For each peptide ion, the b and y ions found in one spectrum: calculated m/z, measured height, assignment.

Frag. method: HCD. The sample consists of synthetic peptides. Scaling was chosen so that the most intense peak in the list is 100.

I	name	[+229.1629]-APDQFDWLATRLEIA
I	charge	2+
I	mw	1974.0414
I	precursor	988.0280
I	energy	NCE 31
|mz|INTENSITY (%)|Ion|
|---|---|---|
|301.207|100|b1|
|513.287|80|b3|
|765.899|10|b11++|
|773.452|10|y7|
|886.536|10|y8|
|886.962|40|b13++|
|903.441|70|b6|
|943.504|30|b14++|
|1072.615|80|y9|
|1089.520|10|b7|
|1202.604|10|b8|
|1462.769|30|y12|
|1674.849|30|y14|

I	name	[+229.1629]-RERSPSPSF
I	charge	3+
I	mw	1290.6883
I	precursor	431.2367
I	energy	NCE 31
|mz|INTENSITY (%)|Ion|
|---|---|---|
|166.086|100|y1|
|253.118|10|y2|
|258.161|10|b2++|
|336.211|10|b3++|
|350.171|17|y3|
|379.727|10|b4++|
|428.254|17|b5++|
|471.770|65|b6++|
|515.314|8|b2|
|520.296|12|b7++|
|563.812|67|b8++|

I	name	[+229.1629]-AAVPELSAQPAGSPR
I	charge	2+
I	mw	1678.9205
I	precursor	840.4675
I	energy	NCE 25
|mz|INTENSITY (%)|Ion|
|---|---|---|
|175.119|1|y1|
|272.172|3|y2|
|301.207|14|b1|
|359.204|1|y3|
|372.244|32|b2|
|416.225|1|y4|
|471.313|100|b3|
|584.315|8|y6|
|605.315|3|y12++|
|697.408|6|b5|
|712.374|2|y7|
|783.411|2|y8|
|810.492|4|b6|
|870.443|5|y9|
|897.524|2|b7|
|968.561|2|b8|
|983.527|5|y10|
|1096.620|7|b9|
|1112.569|1|y11|
|1209.622|59|y12|
|1308.691|6|y13|
|1379.728|6|y14|
|1408.763|1|b13|

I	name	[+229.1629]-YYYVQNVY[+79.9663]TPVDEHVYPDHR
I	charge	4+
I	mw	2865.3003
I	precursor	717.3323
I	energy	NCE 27
|mz|INTENSITY (%)|Ion|
|---|---|---|
|175.119|5|y1|
|312.178|54|y2|
|393.234|2|b1|
|455.218|3|y11+++|
|462.228|1|y7++|
|488.900|2|y12+++|
|524.258|21|y4|
|526.749|8|y8++|
|556.297|25|b2|
|584.263|5|y9++|
|602.933|19|y14+++|
|640.947|10|y15+++|
|682.323|58|y11++|
|683.634|5|y16+++|
|687.321|18|y5|
|719.360|100|b3|
|732.847|41|y12++|
|786.389|5|y6|
|818.429|67|b4|
|854.362|85|y13++|
|903.896|23|y14++|
|923.448|3|y7|
|946.487|27|b5|
|960.917|29|y15++|
|1052.491|8|y8|
|1060.530|16|b6|
|1167.518|2|y9|
|1363.639|3|y11|